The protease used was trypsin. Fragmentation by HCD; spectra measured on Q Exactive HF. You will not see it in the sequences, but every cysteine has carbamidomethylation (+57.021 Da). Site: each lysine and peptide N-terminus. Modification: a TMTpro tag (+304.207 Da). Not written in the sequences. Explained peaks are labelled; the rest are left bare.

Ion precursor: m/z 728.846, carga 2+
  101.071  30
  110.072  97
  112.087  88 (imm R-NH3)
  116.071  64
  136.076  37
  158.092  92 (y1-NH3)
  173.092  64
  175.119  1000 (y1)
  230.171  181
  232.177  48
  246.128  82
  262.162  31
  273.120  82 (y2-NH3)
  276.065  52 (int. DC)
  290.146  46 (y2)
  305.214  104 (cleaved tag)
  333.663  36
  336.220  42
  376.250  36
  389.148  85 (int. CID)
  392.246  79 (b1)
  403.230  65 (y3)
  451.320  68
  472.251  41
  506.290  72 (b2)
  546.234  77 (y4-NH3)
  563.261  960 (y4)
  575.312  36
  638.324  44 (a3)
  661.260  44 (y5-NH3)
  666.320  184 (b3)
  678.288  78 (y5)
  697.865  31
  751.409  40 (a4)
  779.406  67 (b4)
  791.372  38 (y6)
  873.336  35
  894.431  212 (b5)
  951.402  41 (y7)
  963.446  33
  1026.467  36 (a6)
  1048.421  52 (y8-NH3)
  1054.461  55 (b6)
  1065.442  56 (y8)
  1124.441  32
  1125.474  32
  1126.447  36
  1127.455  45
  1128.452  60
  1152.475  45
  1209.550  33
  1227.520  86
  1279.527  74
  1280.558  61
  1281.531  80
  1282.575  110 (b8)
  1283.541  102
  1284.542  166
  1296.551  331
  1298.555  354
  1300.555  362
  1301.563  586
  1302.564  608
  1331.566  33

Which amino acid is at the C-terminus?
That is arginine (R).

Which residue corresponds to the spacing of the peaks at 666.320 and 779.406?
The peaks are 113.086 apart, matching leucine or isoleucine (L/I) with residue mass 113.084.

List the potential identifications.
SNCIDCLDR (0.99)